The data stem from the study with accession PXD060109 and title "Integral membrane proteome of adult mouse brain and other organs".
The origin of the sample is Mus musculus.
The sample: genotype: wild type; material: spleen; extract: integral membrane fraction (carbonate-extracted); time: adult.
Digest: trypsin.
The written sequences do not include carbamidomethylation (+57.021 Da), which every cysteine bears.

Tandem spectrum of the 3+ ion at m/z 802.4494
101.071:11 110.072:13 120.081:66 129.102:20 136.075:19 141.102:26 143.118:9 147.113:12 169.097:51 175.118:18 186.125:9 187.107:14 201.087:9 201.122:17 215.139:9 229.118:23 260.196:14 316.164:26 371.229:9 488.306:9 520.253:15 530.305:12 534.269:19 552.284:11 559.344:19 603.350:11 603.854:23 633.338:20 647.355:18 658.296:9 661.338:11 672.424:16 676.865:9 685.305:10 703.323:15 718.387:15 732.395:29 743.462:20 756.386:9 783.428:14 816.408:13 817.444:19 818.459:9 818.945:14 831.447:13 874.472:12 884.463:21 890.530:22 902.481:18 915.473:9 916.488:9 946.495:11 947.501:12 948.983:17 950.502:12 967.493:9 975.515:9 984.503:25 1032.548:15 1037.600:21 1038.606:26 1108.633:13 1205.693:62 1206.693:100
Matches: {"LDVSSNSIVSVVPAFFALAVELK": 0.99}
Mods: none
Calculated monoisotopic mass: 2404.3254 Da
Matched intensity: 44%
Taxon: Mus musculus
Measured neutral mass: 2404.326 Da
Residues the ladder does not order: L1-D2, V3-S7, S10-V12, V20-E21
Fragment annotation:
147.113  y1
260.196  y2
488.306  y4
559.344  y5
672.424  y6
743.462  y7
890.530  y8
1037.600  y9
1108.633  y10
1205.693  y11
603.350  y11(2+)
229.118  b2
703.323  b7
816.408  b8
915.473  b9
129.102  y1-H2O
371.229  y3-H2O
685.305  b7-H2O
984.503  b10-H2O
201.122  a2
316.164  internal PAF
534.269  internal PAFFA
647.355  internal PAFFAL
120.081  immonium F
1038.606  y9 isotope
Apparently also in the isolation window: SVCETVLMDFDALVQAQTGLGTAAVIVMDR [z=4] - y1 175.118, b2 187.107, y4 520.253, y5 633.338, y8 874.472, y10 1032.548